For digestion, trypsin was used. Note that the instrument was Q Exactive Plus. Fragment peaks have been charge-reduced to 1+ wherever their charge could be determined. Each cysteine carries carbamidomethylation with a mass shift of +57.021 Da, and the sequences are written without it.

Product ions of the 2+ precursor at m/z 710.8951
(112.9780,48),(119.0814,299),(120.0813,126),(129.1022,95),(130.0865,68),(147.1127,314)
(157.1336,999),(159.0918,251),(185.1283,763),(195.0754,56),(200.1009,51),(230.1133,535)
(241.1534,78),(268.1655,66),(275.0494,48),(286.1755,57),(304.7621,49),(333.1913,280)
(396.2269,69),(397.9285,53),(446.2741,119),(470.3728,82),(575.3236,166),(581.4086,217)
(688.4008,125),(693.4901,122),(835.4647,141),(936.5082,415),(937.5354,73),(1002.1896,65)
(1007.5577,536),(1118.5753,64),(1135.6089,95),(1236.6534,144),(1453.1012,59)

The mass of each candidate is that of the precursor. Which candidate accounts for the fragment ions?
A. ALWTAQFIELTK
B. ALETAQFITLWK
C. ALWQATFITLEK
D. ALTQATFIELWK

Chosen: D (ALTQATFIELWK).

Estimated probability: 0.99
Peaks accounted for: 120.0813 -> imm. F, 129.1022 -> y1-H2O, 130.0865 -> y1-NH3, 147.1127 -> y1, 157.1336 -> a2, 159.0918 -> imm. W, 185.1283 -> b2, 200.1009 -> int QA, 230.1133 -> int TQ, 268.1655 -> b3-H2O, 286.1755 -> b3, 333.1913 -> y2, 396.2269 -> b4-H2O, 446.2741 -> y3, 575.3236 -> y4, 688.4008 -> y5, 835.4647 -> y6, 936.5082 -> y7, 1007.5577 -> y8, 1118.5753 -> y9-NH3, 1135.6089 -> y9, 1236.6534 -> y10